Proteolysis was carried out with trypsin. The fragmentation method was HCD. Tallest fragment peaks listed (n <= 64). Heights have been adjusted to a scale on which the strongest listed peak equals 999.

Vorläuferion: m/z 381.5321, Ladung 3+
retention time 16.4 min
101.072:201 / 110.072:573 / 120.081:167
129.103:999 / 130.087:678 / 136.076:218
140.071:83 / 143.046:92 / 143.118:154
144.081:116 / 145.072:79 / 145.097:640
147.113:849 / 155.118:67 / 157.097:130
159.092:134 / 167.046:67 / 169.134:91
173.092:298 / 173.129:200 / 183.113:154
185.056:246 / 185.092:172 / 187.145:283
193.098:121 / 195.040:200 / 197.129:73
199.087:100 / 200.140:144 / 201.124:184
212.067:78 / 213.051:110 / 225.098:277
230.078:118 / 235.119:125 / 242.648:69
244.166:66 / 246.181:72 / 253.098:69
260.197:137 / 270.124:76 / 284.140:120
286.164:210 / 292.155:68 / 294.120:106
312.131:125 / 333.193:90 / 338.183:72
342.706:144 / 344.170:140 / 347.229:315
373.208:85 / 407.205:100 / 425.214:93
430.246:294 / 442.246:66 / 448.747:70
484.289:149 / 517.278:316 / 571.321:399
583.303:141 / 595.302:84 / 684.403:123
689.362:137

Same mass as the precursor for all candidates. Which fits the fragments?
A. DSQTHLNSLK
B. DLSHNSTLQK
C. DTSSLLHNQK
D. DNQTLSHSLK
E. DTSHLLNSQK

D: DNQTLSHSLK. b and y ions matched to peaks: 3 for A, 1 for B, 1 for C, 10 for D and 1 for E.

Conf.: 99%
Fragment assignments: imm(Q) = 101.072, imm(H) = 110.072, y1-H2O = 129.103, y1-NH3 = 130.087, y1 = 147.113, b2-H2O = 212.067, b2-NH3 = 213.051, b2 = 230.078, y4++ = 242.648, y2 = 260.197, y5++ = 286.164, int(SHS-H2O) = 294.120, int(SHS) = 312.131, int(LSH) = 338.183, y6++ = 342.706, y3 = 347.229, int(LSHS) = 425.214, y8-NH3++ = 448.747, y4 = 484.289, y5 = 571.321, y6 = 684.403